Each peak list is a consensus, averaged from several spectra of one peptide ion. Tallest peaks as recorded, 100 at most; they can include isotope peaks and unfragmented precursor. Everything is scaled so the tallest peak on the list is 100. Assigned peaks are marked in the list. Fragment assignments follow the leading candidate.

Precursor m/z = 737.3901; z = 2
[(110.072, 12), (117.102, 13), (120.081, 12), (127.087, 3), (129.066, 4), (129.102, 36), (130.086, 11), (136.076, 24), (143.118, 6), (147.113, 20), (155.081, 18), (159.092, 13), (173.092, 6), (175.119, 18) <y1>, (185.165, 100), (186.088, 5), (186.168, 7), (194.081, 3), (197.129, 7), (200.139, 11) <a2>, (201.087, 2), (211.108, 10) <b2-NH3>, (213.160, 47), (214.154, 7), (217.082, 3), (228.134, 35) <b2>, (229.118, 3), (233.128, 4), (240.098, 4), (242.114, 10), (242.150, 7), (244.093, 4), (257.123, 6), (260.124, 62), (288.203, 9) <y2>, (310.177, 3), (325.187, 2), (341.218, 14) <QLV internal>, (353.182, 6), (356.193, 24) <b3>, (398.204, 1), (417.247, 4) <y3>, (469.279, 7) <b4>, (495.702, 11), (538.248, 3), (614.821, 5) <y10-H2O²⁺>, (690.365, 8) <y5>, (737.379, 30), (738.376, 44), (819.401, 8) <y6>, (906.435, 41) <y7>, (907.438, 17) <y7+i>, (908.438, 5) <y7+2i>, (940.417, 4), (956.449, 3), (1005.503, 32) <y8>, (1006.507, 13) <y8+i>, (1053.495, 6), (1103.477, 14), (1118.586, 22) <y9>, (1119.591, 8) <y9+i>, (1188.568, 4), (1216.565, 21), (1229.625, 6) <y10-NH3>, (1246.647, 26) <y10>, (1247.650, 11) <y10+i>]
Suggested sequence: VQQLVSEC[Carbamidomethyl]IELR
Estimated probability: 99%
Lower-ranked matches: nothing close
Monoisotopic mass: 1472.7657 Da; Explained intensity: 35%; Protein: Adenylate cyclase (cyaA, P00936); Location: 654-665; Organism: Escherichia coli

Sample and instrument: The sample originates from Escherichia coli. The spectra were recorded with HCD fragmentation.